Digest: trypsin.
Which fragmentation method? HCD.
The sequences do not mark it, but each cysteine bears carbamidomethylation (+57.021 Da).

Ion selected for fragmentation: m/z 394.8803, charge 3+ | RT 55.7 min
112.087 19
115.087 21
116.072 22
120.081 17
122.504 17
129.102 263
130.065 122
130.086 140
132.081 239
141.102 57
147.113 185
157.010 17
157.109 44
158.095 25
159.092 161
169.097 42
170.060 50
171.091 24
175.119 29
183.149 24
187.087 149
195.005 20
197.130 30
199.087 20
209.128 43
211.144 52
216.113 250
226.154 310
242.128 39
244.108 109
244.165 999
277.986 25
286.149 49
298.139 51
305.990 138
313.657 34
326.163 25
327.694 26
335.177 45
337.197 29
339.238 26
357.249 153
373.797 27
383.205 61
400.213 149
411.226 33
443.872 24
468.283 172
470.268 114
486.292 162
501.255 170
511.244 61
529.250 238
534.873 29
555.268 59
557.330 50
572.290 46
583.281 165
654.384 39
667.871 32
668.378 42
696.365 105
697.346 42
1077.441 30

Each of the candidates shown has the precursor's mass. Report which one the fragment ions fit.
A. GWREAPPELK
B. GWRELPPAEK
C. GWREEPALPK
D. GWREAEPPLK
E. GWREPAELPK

The answer is E, GWREPAELPK.

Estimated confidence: confident, 99%
Ion assignments:
mz,ion
112.087,immonium R-17
129.102,y1-18
130.086,y1-17
141.102,int(PA-28)
147.113,y1
159.092,immonium W
169.097,int(PA)
183.149,int(LP-28)
211.144,int(LP)
216.113,a2
226.154,y2-18
244.108,b2
244.165,y2
286.149,int(RE)
298.139,int(EPA)
313.657,b5^2
327.694,y6^2
339.238,y3-18
357.249,y3
383.205,y7-18^2
400.213,b3
411.226,int(PAEL)
468.283,y4-18
470.268,y8^2
486.292,y4
501.255,a4
511.244,b4-18
529.250,b4
557.330,y5
654.384,y6
697.346,b6